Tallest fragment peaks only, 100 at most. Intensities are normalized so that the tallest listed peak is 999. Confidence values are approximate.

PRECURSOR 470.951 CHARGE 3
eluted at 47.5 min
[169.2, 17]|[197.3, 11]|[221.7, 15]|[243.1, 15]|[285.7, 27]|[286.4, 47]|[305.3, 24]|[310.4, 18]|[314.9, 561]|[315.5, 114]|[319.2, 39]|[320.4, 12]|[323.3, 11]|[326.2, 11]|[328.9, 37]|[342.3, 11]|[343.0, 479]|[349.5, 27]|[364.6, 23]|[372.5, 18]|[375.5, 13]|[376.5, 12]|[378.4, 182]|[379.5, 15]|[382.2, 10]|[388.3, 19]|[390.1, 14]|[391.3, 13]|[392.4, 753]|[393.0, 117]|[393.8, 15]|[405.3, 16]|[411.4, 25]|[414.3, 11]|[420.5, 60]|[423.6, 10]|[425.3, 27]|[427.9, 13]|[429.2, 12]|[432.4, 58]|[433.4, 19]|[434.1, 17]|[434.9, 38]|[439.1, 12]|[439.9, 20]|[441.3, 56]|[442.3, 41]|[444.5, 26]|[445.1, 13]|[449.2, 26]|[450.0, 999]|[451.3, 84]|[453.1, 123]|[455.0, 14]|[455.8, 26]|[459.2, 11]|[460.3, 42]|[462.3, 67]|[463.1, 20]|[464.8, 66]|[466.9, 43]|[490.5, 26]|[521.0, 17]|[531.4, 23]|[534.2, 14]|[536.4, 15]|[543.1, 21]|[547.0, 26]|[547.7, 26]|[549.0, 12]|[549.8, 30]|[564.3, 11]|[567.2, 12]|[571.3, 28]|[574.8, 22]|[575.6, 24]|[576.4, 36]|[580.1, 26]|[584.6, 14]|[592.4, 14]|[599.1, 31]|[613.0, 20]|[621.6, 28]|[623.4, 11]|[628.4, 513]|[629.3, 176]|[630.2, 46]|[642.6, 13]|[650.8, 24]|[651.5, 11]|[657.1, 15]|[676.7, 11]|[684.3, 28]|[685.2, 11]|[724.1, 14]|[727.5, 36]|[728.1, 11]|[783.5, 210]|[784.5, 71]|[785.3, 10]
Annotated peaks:
  314.9 y6^2+
  319.2 y3
  343.0 b3^2+
  392.4 b4^2+
  432.4 y4
  433.4 y4 iso1
  490.5 b6^2+
  531.4 y5
  547.0 b7^2+
  571.3 b2
  628.4 y6
  629.3 y6 iso1
  727.5 y7
  783.5 b4
  784.5 b4 iso1
Likeliest peptide: (tmtpro)-HELVPVLGSR, confident
Mods: a TMTpro tag on the N-terminus
Explained intensity: 47%
Organism: Homo sapiens
Measured neutral mass: 1409.831 Da

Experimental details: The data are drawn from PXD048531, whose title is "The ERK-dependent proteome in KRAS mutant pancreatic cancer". The sample was prepared from Homo sapiens. Recorded for this sample: material: cultured cells; health: pancreatic ductal adenocarcinoma (KRAS mutant); extract: total peptides (global proteome); multiplexed conditions: SCH772984 1 uM vs vehicle (DMSO), 1 h and 24 h; fraction: 8. Digest: trypsin. MS instrument: Orbitrap Fusion Lumos | fragmentation: CID. The fragment scans are low resolution (about ±0.5 m/z).